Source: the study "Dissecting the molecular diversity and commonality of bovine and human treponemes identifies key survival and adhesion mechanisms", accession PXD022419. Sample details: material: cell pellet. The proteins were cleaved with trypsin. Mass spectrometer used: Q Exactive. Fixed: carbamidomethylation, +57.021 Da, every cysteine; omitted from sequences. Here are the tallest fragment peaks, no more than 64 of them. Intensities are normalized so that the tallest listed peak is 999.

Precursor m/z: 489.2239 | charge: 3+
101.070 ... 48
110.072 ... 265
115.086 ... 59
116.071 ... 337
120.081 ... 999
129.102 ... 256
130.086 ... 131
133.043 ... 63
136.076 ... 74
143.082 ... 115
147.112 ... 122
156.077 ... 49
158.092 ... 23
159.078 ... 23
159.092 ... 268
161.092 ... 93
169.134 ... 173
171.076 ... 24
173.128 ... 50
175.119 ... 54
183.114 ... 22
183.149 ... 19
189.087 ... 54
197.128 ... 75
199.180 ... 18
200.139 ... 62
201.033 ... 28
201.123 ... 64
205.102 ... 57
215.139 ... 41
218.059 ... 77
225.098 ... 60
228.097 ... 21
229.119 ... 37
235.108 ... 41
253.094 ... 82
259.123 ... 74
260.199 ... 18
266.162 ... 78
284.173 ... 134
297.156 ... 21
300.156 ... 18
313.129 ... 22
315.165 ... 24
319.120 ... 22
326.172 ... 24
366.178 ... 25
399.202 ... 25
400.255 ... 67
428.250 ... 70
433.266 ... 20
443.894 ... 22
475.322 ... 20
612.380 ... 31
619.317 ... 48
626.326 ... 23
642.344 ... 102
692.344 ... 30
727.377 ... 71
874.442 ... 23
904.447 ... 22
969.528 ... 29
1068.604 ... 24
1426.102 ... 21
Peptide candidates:
1. STGCWFTNLDHK [near certain]
PTMs: only the fixed ones | Precursor mass error: +2.9 ppm | Matched intensity: 59% | Bond coverage: 7 of 11 | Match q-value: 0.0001
Ions assigned:
101.070 ... 48 unassigned
110.072 ... 265 immonium H
115.086 ... 59 unassigned
116.071 ... 337 unassigned
120.081 ... 999 immonium F
129.102 ... 256 y1-H2O
130.086 ... 131 y1-NH3
133.043 ... 63 immonium C(cam)
136.076 ... 74 unassigned
143.082 ... 115 unassigned
147.112 ... 122 y1
156.077 ... 49 unassigned
158.092 ... 23 unassigned
159.078 ... 23 int. TG
159.092 ... 268 immonium W
161.092 ... 93 a2
169.134 ... 173 unassigned
171.076 ... 24 b2-H2O
173.128 ... 50 unassigned
175.119 ... 54 unassigned
183.114 ... 22 unassigned
183.149 ... 19 unassigned
189.087 ... 54 b2
197.128 ... 75 unassigned
199.180 ... 18 unassigned
200.139 ... 62 unassigned
201.033 ... 28 unassigned
201.123 ... 64 int. LD-CO
205.102 ... 57 unassigned
215.139 ... 41 unassigned
218.059 ... 77 int. GC
225.098 ... 60 int. DH-CO
228.097 ... 21 b3-H2O
229.119 ... 37 int. LD
235.108 ... 41 unassigned
253.094 ... 82 int. DH
259.123 ... 74 unassigned
260.199 ... 18 unassigned
266.162 ... 78 y2-H2O
284.173 ... 134 y2
297.156 ... 21 unassigned
300.156 ... 18 unassigned
313.129 ... 22 unassigned
315.165 ... 24 unassigned
319.120 ... 22 unassigned
326.172 ... 24 unassigned
366.178 ... 25 int. LDH
399.202 ... 25 y3
400.255 ... 67 unassigned
428.250 ... 70 unassigned
433.266 ... 20 unassigned
443.894 ... 22 unassigned
475.322 ... 20 unassigned
612.380 ... 31 unassigned
619.317 ... 48 unassigned
626.326 ... 23 y5
642.344 ... 102 unassigned
692.344 ... 30 unassigned
727.377 ... 71 y6
874.442 ... 23 y7
904.447 ... 22 unassigned
969.528 ... 29 unassigned
1068.604 ... 24 unassigned
1426.102 ... 21 unassigned
Apparently also in the isolation window: KGEIVDFPVEIDHSKLK [z=4] - y2 260.199, b3 315.165, b4 428.250, y4 475.322, y5 612.380, b6 642.344, y9 1068.604